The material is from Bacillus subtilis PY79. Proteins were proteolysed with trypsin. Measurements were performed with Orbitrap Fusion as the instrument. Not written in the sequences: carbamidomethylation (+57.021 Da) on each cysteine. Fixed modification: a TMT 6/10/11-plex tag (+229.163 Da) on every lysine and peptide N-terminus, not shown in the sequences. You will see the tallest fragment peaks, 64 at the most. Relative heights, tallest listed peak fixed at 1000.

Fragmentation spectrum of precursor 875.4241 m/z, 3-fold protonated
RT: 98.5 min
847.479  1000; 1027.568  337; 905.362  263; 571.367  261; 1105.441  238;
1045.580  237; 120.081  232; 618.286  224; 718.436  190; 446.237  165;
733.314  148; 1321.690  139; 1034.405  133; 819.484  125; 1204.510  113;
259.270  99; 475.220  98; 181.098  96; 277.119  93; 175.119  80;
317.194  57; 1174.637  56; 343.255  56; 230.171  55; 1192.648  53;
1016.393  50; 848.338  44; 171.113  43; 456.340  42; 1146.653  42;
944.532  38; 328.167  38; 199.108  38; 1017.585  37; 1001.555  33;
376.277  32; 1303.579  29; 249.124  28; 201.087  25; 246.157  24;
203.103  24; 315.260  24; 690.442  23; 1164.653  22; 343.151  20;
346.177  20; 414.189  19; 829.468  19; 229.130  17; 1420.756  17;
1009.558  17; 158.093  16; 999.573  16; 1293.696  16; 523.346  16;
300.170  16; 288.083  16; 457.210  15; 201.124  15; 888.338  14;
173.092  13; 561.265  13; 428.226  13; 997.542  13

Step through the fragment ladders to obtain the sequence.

A neutral mass of 2623.250 Da follows from the precursor at m/z 875.4241 with charge 3+.

Start at 19.018 (water plus a proton) and follow the y series from the C-terminus:
y1 175.119: +156.101 = R
y2 246.157: +71.038 = A
y3 317.194: +71.037 = A
y4 446.237: +129.043 = E
y5 561.265: +115.028 = D
y6 618.286: +57.021 = G
y7 733.314: +115.028 = D
y8 848.338: +115.024 = D
y9 905.362: +57.024 = G
y10 1034.405: +129.043 = E
y11 1105.441: +71.036 = A
y12 1204.510: +99.069 = V
y13 1303.579: +99.069 = V
Remainder from the last y ion to MH+: 1320.68 = a gap, left open

b ladder as read from the N-terminus, with a proton (1.007) as the base:
b1 343.255: +342.248 = L/I with the terminal +229.16
b2 456.340: +113.085 = L/I
b3 571.367: +115.027 = D
b4 718.436: +147.069 = F
b5 847.479: +129.043 = E
b6 944.532: +97.053 = P
b7 1045.580: +101.048 = T
b8 1192.648: +147.068 = F
b9 1321.690: +129.042 = E
b10 1420.756: +99.066 = V

The matched peptide is ILDFEPTFEVVAEGDDGDEAAR, calculated mass 2623.249 Da. The ladders do not distinguish L from I.

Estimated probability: 99%
Explained peaks:
m/z 175.119: y1 +R
m/z 246.157: y2 +A
m/z 317.194: y3 +A
m/z 446.237: y4 +E
m/z 561.265: y5 +D
m/z 618.286: y6 +G
m/z 733.314: y7 +D
m/z 848.338: y8 +D
m/z 905.362: y9 +G
m/z 1034.405: y10 +E
m/z 1105.441: y11 +A
m/z 1204.510: y12 +V
m/z 1303.579: y13 +V
m/z 343.255: b1 +I
m/z 456.340: b2 +L
m/z 571.367: b3 +D
m/z 718.436: b4 +F
m/z 847.479: b5 +E
m/z 944.532: b6 +P
m/z 1045.580: b7 +T
m/z 1192.648: b8 +F
m/z 1321.690: b9 +E
m/z 1420.756: b10 +V
m/z 158.093: y1-17
m/z 229.130: y2-17
m/z 300.170: y3-17
m/z 428.226: y4-18
m/z 888.338: y9-17
m/z 1016.393: y10-18
m/z 829.468: b5-18
m/z 1027.568: b7-18
m/z 1174.637: b8-18
m/z 315.260: a1
m/z 690.442: a4
m/z 819.484: a5
m/z 1017.585: a7
m/z 1164.653: a8
m/z 1293.696: a9
m/z 171.113: internal VA
m/z 173.092: internal AE-28
m/z 181.098: internal PT-18
m/z 199.108: internal PT
m/z 201.087: internal AE
m/z 249.124: internal TF
m/z 277.119: internal FE
m/z 288.083: internal GDD
m/z 328.167: internal PTF-18
m/z 346.177: internal PTF
m/z 475.220: internal FEPT
m/z 120.081: imm(F)
m/z 230.171: whole tag